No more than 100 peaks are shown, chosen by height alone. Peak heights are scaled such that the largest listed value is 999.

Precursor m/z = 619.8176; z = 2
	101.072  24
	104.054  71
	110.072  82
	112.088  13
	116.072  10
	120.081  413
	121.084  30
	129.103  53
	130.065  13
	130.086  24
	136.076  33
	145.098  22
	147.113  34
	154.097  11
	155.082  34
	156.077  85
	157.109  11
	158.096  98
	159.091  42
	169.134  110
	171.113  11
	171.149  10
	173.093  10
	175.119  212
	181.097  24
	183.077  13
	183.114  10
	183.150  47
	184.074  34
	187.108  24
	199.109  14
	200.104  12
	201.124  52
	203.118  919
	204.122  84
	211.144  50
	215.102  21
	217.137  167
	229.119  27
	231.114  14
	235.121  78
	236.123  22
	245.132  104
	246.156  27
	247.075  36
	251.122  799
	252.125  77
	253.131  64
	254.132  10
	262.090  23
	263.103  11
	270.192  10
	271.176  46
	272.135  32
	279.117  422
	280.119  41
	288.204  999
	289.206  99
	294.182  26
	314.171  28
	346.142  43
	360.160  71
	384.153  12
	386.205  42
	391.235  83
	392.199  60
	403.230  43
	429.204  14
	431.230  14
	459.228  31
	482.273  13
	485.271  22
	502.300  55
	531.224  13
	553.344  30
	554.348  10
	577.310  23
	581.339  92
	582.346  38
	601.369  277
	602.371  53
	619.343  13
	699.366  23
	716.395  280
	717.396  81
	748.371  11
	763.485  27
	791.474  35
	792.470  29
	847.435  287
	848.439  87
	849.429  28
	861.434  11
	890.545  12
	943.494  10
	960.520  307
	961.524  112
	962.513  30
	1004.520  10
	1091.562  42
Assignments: 175.119 [y1], 288.204 [y2], 403.230 [y3], 502.300 [y4], 601.369 [y5], 716.395 [y6], 847.435 [y7], 960.520 [y8], 1091.562 [y9], 279.117 [b2], 392.199 [b3], 157.109 [y1-H2O], 270.192 [y2-H2O], 271.176 [y2-NH3], 386.205 [y3-NH3], 485.271 [y4-NH3], 699.366 [y6-NH3], 943.494 [y8-NH3], 251.122 [a2], 187.108 [int DV-CO], 201.124 [int DL-CO], 215.102 [int DV], 217.137 [int ML-CO], 229.119 [int DL], 245.132 [int ML], 247.075 [int MD], 314.171 [int DVV], 346.142 [int MDV], 360.160 [int LMD], 459.228 [int LMDV], 104.054 [Imm-M], 112.088 [Imm-R-NH3], 120.081 [Imm-F], 121.084 [Imm-F isotope], 252.125 [a2 isotope], 280.119 [b2 isotope], 289.206 [y2 isotope], 602.371 [y5 isotope], 717.396 [y6 isotope], 848.439 [y7 isotope], 961.524 [y8 isotope]
Likeliest peptide: FMLMDVVDLR
Probability correct: 99%
Mods: none | Chemical formula: C55H91N13O15S2 | Error: +0.6 ppm | Explained intensity: 67% | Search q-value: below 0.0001 | Residues whose order the peaks leave open: none

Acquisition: The sample was obtained from Neurospora crassa. Proteins were digested with trypsin. Which instrument? Q Exactive.